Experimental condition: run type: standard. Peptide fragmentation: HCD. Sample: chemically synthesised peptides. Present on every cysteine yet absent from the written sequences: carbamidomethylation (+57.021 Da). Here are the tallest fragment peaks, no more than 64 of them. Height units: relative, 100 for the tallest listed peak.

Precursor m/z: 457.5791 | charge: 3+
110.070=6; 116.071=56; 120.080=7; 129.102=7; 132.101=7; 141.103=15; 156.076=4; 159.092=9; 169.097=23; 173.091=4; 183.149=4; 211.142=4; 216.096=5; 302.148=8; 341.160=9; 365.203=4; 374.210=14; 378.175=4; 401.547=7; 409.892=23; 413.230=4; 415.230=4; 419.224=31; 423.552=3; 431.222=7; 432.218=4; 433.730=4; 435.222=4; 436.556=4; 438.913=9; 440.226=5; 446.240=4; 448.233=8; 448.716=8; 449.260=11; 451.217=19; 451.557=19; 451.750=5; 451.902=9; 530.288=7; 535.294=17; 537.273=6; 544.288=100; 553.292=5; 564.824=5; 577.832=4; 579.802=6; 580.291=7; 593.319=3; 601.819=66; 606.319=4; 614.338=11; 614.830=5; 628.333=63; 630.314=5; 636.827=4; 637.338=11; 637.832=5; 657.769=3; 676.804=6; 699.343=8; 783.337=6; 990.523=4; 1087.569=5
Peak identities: 116.071 is y1, 302.148 is y2, 553.292 is y10^2, 601.819 is y11^2, 401.547 is y11^3, 637.338 is y12^2, 169.097 is b2, 537.273 is b6, 535.294 is b11^2, 628.333 is b12^2, 341.160 is y3-H2O, 990.523 is y9-H2O, 1087.569 is y10-H2O, 544.288 is y10-H2O^2, 141.103 is a2, 451.902 is prec-NH3^3, 110.070 is Imm-H, 159.092 is Imm-W
Top hit: PAPPSSLKHPGWP (secure, 99%)
PTMs: none; Chemical formula: C65H95N17O16; Calculated monoisotopic mass: 1369.7143 Da; Order not fixed by the main ion series: P4-S6, L7-G11